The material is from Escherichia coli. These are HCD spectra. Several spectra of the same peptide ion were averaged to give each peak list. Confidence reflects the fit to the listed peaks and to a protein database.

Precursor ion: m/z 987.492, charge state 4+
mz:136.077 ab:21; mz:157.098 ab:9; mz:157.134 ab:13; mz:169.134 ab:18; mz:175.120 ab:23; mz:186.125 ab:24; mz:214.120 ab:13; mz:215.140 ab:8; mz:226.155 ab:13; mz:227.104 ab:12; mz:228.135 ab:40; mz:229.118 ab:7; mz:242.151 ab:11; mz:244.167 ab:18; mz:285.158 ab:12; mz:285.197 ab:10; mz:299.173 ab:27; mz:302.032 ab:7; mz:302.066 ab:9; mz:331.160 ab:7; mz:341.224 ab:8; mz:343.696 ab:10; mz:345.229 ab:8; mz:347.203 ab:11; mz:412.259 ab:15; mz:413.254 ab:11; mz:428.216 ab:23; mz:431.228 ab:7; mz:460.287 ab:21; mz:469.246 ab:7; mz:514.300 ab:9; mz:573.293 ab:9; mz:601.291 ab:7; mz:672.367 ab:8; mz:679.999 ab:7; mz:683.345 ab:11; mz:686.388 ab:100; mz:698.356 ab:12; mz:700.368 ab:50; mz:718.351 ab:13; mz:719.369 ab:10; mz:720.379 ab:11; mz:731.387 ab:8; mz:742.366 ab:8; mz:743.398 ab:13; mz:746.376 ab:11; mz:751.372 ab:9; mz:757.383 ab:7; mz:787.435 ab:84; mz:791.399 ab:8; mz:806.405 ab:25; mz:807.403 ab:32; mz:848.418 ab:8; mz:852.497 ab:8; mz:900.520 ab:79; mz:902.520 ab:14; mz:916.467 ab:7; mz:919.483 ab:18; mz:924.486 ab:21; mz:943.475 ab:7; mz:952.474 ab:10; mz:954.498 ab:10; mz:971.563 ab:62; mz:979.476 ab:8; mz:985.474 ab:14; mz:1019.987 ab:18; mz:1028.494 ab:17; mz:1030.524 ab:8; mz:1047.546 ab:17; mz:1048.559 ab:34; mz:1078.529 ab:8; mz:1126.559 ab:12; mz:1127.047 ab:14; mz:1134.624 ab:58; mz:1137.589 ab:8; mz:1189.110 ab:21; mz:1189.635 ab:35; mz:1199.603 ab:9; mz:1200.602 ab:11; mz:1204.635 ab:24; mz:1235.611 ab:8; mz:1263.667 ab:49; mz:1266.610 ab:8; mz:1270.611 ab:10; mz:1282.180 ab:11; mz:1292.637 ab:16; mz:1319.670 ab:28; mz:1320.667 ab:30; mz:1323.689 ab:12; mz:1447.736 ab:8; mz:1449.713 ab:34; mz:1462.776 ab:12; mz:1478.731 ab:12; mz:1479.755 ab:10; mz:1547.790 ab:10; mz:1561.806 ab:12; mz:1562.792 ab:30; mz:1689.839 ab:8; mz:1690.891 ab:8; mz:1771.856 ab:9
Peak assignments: 175.120 = y1 +R, 347.203 = y3 +AT, 460.287 = y4 +I, 686.388 = y6 +PE, 343.696 = y6^2+, 787.435 = y7 +T, 900.520 = y8 +I, 971.563 = y9 +A, 1134.624 = y10 +Y, 1263.667 = y11 +E, 1547.790 = y15, 1292.637 = y38^3+, 428.216 = b9^2+, 985.474 = b20^2+, 1127.047 = b23^2+ +SPV, 1200.602 = b24^2+ +F, 1235.611 = y24-NH3^2+, 469.246 = b5-H2O, 683.345 = b7-H2O, 1019.987 = b21-H2O^2+, 214.120 = internal GGV, 285.158 = internal AGGV, 431.228 = internal SPVF, 136.077 = imm Y
Candidate: ADTKAN[Deamidated]VPGGASFKDHDTGVSPVFAGGVEYAITPEIATR
Posterior probability: 0.90
PTMs: deamidation on N6; Matched intensity: 39%; Cleavages seen: 14 of 38; Order not fixed by the main ion series: D2-G9, G10-V20, S21-V23, A25-V28, P34-E35, A37-T38